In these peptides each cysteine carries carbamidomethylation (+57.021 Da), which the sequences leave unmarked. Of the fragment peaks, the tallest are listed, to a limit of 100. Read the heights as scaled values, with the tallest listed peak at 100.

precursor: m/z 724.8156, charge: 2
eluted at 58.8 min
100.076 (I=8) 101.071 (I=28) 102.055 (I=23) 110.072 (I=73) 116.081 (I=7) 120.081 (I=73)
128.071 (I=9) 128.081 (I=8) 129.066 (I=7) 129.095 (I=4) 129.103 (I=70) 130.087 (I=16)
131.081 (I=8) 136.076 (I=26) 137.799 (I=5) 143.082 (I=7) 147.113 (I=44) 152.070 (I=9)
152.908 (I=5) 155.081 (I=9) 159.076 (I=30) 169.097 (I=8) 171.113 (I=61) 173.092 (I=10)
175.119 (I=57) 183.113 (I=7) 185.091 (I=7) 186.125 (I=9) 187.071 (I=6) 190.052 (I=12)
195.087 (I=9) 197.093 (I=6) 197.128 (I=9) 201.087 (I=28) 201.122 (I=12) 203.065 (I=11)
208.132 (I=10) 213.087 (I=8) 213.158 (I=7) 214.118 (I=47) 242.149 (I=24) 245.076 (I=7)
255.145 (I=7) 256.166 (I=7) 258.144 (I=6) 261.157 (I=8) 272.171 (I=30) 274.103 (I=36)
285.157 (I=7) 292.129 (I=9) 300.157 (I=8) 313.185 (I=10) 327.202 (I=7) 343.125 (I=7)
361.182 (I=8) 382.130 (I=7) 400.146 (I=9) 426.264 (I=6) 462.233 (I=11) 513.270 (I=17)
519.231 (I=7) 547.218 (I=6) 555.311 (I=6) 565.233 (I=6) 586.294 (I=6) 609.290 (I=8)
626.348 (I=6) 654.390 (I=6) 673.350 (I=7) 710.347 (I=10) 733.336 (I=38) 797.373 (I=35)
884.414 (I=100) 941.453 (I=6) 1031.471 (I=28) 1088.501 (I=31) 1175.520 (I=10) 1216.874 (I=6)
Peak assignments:
immonium E 102.055
immonium F 120.081
a2 131.081
b2 159.076
y1 175.119
b3 274.103
int(SGF) 292.129
b4-H2O 343.125
y3 361.182
b5-H2O 400.146
y4 462.233
b6-H2O 547.218
b6 565.233
y5 609.290
y6 710.347
y7 797.373
y8 884.414
y9 1031.471
y10 1088.501
y11 1175.520
Proposed peptide: TGDSGFSSTFTGER
Probability correct: 99%
Other possibilities: nothing close
Calculated monoisotopic mass: 1447.6216 Da
Explained intensity: 37%
Bond coverage: 11 of 13
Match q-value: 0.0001
Measured neutral mass: 1447.617 Da
Stretches of unproven order: T1-G2, G12-E13

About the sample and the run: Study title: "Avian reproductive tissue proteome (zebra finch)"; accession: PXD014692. The analysed material came from Taeniopygia guttata. Sample conditions: run type: fraction series; extract: RIPA buffer protein extract, SDS-PAGE in-gel tryptic digest. The peptides result from digestion with trypsin. MS2 spectra: HCD, acquired on Q Exactive.